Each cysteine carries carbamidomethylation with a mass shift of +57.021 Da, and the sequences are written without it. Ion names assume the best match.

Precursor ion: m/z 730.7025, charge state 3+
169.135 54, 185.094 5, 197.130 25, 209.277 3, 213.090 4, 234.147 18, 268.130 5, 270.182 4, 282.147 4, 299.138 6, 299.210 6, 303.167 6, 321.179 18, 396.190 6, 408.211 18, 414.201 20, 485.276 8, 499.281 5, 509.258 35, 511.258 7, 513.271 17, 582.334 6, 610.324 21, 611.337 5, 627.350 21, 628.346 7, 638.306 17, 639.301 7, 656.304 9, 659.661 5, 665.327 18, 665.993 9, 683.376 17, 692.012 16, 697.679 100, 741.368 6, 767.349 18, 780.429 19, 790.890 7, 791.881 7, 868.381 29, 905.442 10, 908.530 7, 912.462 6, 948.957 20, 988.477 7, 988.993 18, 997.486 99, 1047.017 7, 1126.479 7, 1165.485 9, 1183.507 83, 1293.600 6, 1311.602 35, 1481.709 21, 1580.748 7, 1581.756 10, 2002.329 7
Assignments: 234.147 -> y2, 321.179 -> y3, 408.211 -> y4, 509.258 -> y5, 638.306 -> y6, 767.349 -> y7, 1126.479 -> y10, 1183.507 -> y11, 1311.602 -> y12, 656.304 -> y12 2+, 1481.709 -> y13, 741.368 -> y13 2+, 790.890 -> y14 2+, 905.442 -> y16 2+, 948.957 -> y17 2+, 997.486 -> y18 2+, 665.327 -> y18 3+, 697.679 -> y19 3+, 197.130 -> b2, 610.324 -> b6, 303.167 -> y3-H2O, 1165.485 -> y11-H2O, 1293.600 -> y12-H2O, 988.477 -> y18-H2O 2+, 169.135 -> a2, 185.094 -> PS internal, 270.182 -> VK[Acetyl] internal, 282.147 -> PPS internal, 299.210 -> K[Acetyl]K internal, 414.201 -> PSTQ internal, 485.276 -> K[Acetyl]KGE internal, 511.258 -> PPSTQ internal, 513.271 -> PSTQV internal, 683.376 -> PSTQVK[Acetyl] internal
Peptide candidates:
- VPPSTQVK[Acetyl]KGEETEETSSSK (secure)
Mods: acetylation on K8 | Chemical formula: C91H152N24O38 | Precursor mass error: +7.2 ppm | Matched intensity: 77% | Bond coverage: 15 of 19 | Protein: Craniofacial development protein 1 (CFDP1, Q9UEE9) | Location: 127-146 | Organism: Homo sapiens | Neutral mass: 2189.086 Da

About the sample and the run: In terms of species, the sample is from Homo sapiens. Experimental condition: method: trypsin digestion; ptm analysed: acetylation. Peptides were generated by digestion with trypsin. Fragmentation method: HCD.